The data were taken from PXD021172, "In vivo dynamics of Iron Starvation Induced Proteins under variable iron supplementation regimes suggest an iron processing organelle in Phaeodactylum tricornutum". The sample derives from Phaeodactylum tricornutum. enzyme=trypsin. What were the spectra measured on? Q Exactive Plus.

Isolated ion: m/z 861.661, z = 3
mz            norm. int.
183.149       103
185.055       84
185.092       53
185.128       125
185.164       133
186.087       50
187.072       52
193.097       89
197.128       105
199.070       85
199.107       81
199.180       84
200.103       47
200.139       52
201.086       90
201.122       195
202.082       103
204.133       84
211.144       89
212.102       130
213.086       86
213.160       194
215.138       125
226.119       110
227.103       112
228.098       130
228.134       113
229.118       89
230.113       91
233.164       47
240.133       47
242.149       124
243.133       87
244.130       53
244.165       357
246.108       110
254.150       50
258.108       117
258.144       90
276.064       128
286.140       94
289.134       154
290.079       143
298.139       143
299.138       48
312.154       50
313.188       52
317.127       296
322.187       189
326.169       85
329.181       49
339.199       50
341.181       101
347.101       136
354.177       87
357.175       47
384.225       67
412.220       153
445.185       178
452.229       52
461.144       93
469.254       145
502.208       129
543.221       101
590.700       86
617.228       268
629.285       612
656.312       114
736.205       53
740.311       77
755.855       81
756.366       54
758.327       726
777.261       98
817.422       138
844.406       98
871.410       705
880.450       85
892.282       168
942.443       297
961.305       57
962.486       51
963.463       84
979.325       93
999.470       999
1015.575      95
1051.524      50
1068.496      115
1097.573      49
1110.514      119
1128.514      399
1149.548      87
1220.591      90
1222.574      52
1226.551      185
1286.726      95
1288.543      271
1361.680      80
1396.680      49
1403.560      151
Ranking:
- (cam)-VC(cam)QGDC(cam)DSNSDC(cam)EGALEC(cam)FFR	90%
Modifications: carbamidomethylation on the N-terminus, carbamidomethylation on C2, carbamidomethylation on C6, carbamidomethylation on C12 and carbamidomethylation on C18 | Elemental formula: C101H151N31O41S4 | Theoretical neutral mass: 2581.9567 Da | Bonds covered: 17 of 20 | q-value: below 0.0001 | Stretches of unproven order: V1-C2, N9-S10, F20-R21
Identified fragments: 322.187 = y2 +FR, 469.254 = y3 +F, 629.285 = y4 +C(cam), 758.327 = y5 +E, 871.410 = y6 +L, 942.443 = y7 +A, 999.470 = y8 +G, 1128.514 = y9 +E, 1288.543 = y10 +C(cam), 1403.560 = y11 +D, 317.127 = b2 +(cam)-VC(cam), 445.185 = b3 +Q, 502.208 = b4 +G, 617.228 = b5 +D, 777.261 = b6 +C(cam), 892.282 = b7 +D, 979.325 = b8 +S, 452.229 = y3-NH3, 740.311 = y5-H2O, 1110.514 = y9-H2O, 961.305 = b8-H2O, 289.134 = a2, 185.128 = internal-AL, 186.087 = internal-QG, 187.072 = internal-EG, 202.082 = internal-SN, 215.138 = internal-LE-CO, 242.149 = internal-GAL, 243.133 = internal-LE, 258.108 = internal-EGA, 276.064 = internal-DC(cam), 290.079 = internal-C(cam)E, 347.101 = internal-C(cam)EG, 461.144 = internal-C(cam)QGD